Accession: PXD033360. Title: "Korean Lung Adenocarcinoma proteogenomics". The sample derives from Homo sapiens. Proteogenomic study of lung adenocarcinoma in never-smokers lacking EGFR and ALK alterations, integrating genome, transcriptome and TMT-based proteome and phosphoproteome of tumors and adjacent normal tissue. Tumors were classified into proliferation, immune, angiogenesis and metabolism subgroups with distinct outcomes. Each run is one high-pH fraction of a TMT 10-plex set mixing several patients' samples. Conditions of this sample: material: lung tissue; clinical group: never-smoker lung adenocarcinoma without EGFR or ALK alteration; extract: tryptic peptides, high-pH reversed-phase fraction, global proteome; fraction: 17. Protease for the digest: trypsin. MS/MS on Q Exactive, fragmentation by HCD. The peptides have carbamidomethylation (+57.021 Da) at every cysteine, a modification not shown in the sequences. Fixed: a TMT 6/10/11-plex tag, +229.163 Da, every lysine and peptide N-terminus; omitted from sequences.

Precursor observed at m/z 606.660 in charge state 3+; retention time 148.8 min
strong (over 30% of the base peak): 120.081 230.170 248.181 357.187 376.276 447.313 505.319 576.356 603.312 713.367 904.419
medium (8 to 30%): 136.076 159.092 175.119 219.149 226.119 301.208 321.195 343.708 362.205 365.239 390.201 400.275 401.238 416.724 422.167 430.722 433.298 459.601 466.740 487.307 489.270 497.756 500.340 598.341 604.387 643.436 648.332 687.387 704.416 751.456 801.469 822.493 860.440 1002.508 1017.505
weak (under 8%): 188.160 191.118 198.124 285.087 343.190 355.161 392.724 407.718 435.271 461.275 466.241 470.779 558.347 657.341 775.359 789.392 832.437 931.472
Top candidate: CVNWDLPQEAK
Assignment confidence: 99%
Other candidates: none
Modifications: only the fixed ones; Chemical formula: C75[13C]8H130N18[15N]2O23S; Monoisotopic mass: 1816.9548 Da; Bonds covered: 10 of 10; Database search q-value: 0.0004; From protein: Phosphatidylinositol 3-kinase catalytic subunit type 3 (PIK3C3, Q8NEB9); Observed mass: 1816.958 Da; Stretches of unproven order: none
Annotation: 904.419 is b5, 376.276 is y1, 230.170 is whole tag, 447.313 is y2, 576.356 is y3, 603.312 is b3, 390.201 is b1, 226.119 is int PQ, 801.469 is y5, 489.270 is b2, 687.387 is y4-NH3, 704.416 is y4, 1017.505 is b6, 159.092 is immonium W, 401.238 is y5²⁺, 343.708 is y4-H2O²⁺, 362.205 is a1, 558.347 is y3-H2O, 392.724 is y5-NH3²⁺, 789.392 is b4, 355.161 is int PQE, 461.275 is a2, 198.124 is int PQ-CO